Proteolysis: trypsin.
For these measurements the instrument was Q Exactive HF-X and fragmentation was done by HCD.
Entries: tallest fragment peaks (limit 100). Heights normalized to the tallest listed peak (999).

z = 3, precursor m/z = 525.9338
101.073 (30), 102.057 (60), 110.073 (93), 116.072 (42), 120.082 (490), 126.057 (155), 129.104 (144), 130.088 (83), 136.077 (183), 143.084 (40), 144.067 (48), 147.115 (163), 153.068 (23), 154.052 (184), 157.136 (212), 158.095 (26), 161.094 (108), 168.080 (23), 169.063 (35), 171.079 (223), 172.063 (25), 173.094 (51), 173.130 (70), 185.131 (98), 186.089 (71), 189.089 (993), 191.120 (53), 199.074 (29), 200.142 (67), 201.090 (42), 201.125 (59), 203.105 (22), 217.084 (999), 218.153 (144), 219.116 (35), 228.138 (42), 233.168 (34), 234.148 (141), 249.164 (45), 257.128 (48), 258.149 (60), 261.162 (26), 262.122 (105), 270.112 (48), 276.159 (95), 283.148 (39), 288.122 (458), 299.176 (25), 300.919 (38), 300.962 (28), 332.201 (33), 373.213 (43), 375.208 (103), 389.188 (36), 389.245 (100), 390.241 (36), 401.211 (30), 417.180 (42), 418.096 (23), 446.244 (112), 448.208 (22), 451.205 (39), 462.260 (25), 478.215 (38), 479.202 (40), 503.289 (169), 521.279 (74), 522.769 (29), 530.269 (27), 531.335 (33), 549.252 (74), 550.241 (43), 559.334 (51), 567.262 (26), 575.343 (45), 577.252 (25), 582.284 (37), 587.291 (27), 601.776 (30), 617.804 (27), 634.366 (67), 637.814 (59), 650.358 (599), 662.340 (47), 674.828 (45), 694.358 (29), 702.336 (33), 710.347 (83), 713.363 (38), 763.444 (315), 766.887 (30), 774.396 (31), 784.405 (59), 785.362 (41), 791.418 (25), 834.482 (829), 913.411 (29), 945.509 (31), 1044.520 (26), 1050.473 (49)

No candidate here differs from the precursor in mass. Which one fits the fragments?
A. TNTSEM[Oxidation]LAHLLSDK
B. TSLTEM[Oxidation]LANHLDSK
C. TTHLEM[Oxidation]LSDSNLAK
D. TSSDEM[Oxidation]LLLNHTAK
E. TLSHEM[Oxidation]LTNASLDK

TSLTEM[Oxidation]LANHLDSK, candidate B. Count of matched b and y ions: 3 for A, 11 for B, 4 for C, 4 for D and 3 for E.

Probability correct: 99%
Peak identities: y1 +K 147.12, y2 +S 234.15, y4 +LD 462.26, y6 +NH 713.36, y7 +A 784.41, y9 +M[Oxidation]L 1044.52, y9(2+) 522.77, y10(2+) +E 587.29, y11(2+) +T 637.81, y12(2+) +L 694.36, b2 +TS 189.09, y1-H2O 129.10, y1-NH3 130.09, b2-H2O 171.08, b10-NH3(2+) 549.25, a2 161.09, internal-LAN 299.18, Imm-E 102.06, Imm-H 110.07
Probably co-isolated: SEAIFNIEK (2+, m/z 525.78): b2 217.08, y2 276.16, b3 288.12, y3 389.25, b4 401.21, y4 503.29, y5 650.36, y6 763.44, y7 834.48